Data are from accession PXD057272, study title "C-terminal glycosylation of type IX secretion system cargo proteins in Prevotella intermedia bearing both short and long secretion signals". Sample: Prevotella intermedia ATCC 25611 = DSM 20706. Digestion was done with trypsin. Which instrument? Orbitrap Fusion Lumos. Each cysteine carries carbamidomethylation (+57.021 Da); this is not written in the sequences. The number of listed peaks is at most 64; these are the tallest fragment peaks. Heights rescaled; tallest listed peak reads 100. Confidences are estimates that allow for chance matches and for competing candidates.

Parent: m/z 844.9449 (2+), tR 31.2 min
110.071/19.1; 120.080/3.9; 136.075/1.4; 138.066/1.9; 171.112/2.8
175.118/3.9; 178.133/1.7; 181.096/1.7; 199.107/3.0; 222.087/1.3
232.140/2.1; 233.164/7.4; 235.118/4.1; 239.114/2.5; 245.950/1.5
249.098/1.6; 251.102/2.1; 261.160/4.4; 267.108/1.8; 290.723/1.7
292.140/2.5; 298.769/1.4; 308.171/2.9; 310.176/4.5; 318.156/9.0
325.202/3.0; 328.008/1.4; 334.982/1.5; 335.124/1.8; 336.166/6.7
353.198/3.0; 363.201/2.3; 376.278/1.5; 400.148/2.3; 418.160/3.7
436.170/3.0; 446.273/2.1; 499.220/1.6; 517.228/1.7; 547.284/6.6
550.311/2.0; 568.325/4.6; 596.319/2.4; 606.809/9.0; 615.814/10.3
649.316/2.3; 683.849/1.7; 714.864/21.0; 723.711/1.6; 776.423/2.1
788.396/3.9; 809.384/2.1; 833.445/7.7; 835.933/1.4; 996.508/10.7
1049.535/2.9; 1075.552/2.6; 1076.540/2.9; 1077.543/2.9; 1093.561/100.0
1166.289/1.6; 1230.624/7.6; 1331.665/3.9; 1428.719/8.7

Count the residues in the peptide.
Residues: 15.

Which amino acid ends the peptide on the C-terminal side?
R, that is, arginine.

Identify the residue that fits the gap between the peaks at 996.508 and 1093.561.
Difference 97.053, in line with proline (P) (residue mass 97.053).

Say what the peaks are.
m/z 110.071: immonium H
m/z 120.080: immonium F
m/z 136.075: immonium Y
m/z 171.112: int. IG
m/z 175.118: y1
m/z 181.096: int. PT-H2O
m/z 199.107: int. PT
m/z 232.140: y2
m/z 233.164: a2
m/z 235.118: int. HP
m/z 239.114: int. TH
m/z 261.160: b2
m/z 318.156: int. PTH-H2O
m/z 336.166: int. PTH
m/z 446.273: y4
m/z 547.284: y10++
m/z 568.325: a5
m/z 596.319: b5
m/z 606.809: y11-H2O++
m/z 615.814: y11++
m/z 714.864: y13++
m/z 776.423: y7
m/z 788.396: y14++
m/z 833.445: y8
m/z 835.933: precursor-H2O++
m/z 996.508: y9
m/z 1075.552: y10-H2O
m/z 1076.540: y10-NH3
m/z 1077.543: y10-NH3 13C
m/z 1093.561: y10
m/z 1230.624: y11
m/z 1331.665: y12
m/z 1428.719: y13

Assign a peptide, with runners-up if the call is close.
LFPTHPYGTQTTIGR
Posterior probability: 0.99

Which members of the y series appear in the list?
y1, y2, y4, y7, y8, y9, y10, y11, y12, y13 and y14.